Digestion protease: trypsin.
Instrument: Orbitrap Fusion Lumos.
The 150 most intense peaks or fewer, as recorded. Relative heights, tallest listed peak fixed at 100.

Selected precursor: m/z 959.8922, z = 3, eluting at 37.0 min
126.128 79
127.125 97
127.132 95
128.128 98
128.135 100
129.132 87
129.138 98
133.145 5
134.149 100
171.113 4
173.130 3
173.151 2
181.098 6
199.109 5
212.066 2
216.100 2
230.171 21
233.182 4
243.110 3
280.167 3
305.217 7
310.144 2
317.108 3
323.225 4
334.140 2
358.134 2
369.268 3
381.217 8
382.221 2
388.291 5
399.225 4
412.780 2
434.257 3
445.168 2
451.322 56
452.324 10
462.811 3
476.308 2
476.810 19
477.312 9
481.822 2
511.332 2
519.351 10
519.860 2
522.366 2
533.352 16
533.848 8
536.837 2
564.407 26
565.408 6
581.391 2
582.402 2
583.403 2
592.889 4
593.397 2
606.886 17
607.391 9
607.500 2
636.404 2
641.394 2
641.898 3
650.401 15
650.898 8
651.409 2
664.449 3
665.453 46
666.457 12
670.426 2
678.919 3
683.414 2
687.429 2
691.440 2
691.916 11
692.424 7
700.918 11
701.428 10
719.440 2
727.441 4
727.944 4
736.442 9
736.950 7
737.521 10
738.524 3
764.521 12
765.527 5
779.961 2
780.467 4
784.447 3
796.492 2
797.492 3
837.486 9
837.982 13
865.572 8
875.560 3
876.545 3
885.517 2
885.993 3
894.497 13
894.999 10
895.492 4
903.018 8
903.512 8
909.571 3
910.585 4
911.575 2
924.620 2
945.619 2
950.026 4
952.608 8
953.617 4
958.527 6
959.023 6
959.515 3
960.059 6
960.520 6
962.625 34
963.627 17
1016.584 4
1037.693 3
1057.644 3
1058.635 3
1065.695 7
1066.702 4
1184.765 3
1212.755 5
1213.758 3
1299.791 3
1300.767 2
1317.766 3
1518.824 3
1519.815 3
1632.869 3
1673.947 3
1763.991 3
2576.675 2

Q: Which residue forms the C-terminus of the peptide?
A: Lysine (K).

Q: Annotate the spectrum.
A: 128.135 -> reporter ion, 134.149 -> reporter ion, 128.128 -> reporter ion, 129.138 -> reporter ion, 127.125 -> reporter ion, 127.132 -> reporter ion, 129.132 -> reporter ion, 126.128 -> reporter ion, 451.322 -> y1, 665.453 -> y3, 962.625 -> y6, 564.407 -> y2, 476.810 -> b3^2+, 606.886 -> b5^2+, 963.627 -> y6 isotope, 533.352 -> b4^2+, 650.401 -> b6^2+, 894.497 -> b11^2+, 837.982 -> b10^2+ isotope, 666.457 -> y3 isotope, 764.521 -> y4, 700.918 -> b7^2+, 691.916 -> b7-H2O^2+, 894.999 -> b11^2+ isotope, 452.324 -> y1 isotope, 737.521 -> b1, 837.486 -> b10^2+, 736.442 -> b8^2+, 607.391 -> b5^2+ isotope, 477.312 -> b3^2+ isotope, 952.608 -> b3, 650.898 -> b6^2+ isotope, 865.572 -> y5, 1065.695 -> b4, 305.217 -> tag ion, 736.950 -> b8^2+ isotope, 181.098 -> internal PT-H2O, 565.408 -> y2 isotope, 1212.755 -> b5, 133.145 -> reporter ion, 765.527 -> y4 isotope, 199.109 -> internal PT, 399.225 -> internal PTVT, 1066.702 -> b4 isotope, 780.467 -> b9^2+ isotope, 895.492 -> b11^2+ 2nd isotope, 727.441 -> b8-H2O^2+, 171.113 -> internal PT-CO, 950.026 -> b12-NH3^2+, 953.617 -> b3 isotope, 727.944 -> b8-H2O^2+ isotope, 243.110 -> internal NQ, 885.993 -> b11-NH3^2+, 1299.791 -> b6, 1184.765 -> a5, 1213.758 -> b5 isotope, 738.524 -> b1 isotope, 641.898 -> b6-NH3^2+, 369.268 -> b1^2+, 317.108 -> internal SDN, 1673.947 -> b10, 412.780 -> b2^2+, 641.394 -> b6-H2O^2+, 358.134 -> internal DNQ, 779.961 -> b9^2+, 536.837 -> y7-H2O^2+, 924.620 -> a3, 445.168 -> internal SDNQ, 216.100 -> internal SQ, 481.822 -> y6^2+

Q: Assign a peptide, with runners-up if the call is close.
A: (tmtpro)-K(tmtpro)SQIFSTASDNQPTVTIK(tmtpro)
Conf.: 0.99
Lower-ranked matches: -

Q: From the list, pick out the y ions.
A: y1, y2, y3, y4, y5 and y6.

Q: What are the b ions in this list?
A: b1, b2, b3, b4, b5, b6, b7, b8, b9, b10 and b11.

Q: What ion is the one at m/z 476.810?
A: The signal at m/z 476.810 corresponds to b3^2+, namely the first 3 residues (KSQ), charge 2+.